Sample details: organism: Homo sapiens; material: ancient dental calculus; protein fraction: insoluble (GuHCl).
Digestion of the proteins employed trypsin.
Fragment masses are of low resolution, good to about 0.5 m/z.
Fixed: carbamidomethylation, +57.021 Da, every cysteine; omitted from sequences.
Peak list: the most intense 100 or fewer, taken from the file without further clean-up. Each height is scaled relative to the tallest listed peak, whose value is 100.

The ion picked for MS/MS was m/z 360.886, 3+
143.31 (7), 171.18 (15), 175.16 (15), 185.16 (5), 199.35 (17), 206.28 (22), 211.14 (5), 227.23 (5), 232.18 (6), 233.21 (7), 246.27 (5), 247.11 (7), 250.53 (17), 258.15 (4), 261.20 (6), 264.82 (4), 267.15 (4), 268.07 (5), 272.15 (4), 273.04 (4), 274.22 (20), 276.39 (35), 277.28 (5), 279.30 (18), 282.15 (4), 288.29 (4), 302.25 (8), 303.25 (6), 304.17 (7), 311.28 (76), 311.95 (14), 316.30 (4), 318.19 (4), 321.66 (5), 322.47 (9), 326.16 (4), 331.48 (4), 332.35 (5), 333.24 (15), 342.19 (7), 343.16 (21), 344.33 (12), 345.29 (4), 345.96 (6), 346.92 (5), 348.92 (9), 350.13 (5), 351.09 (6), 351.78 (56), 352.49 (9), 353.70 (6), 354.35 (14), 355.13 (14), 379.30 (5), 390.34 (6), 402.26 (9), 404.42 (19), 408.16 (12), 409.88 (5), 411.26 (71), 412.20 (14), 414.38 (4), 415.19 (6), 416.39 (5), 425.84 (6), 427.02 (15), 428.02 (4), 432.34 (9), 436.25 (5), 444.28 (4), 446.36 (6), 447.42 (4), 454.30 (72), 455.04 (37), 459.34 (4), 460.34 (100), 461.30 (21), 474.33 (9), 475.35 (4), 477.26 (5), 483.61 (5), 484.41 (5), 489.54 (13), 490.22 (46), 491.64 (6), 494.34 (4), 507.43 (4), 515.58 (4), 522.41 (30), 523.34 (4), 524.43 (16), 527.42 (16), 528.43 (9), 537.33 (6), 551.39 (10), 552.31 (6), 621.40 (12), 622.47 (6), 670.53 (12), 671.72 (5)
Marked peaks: y(1) 175.16; y(3)^2 206.28; y(2) 274.22; b(5)^2 279.30; b(2) 304.17; y(5)^2 311.28; a(3) 333.24; p-H2O^3 355.13; b(7)^2 404.42; y(3) 411.26; y(3) isotope 412.20; b(4) 460.34; b(4) isotope 461.30; y(4) 524.43; y(5) 621.40; y(5) isotope 622.47; b(6) 670.53; b(6) isotope 671.72
Candidate sequences: {"RFGVPLHVR": "secure, 98%"}
Mods: none
Monoisotopic mass: 1079.6352 Da
Backbone bonds with an ion: 6 of 8
Observed mass: 1079.636 Da
Residues the ladder does not order: R1-F2, G3-V4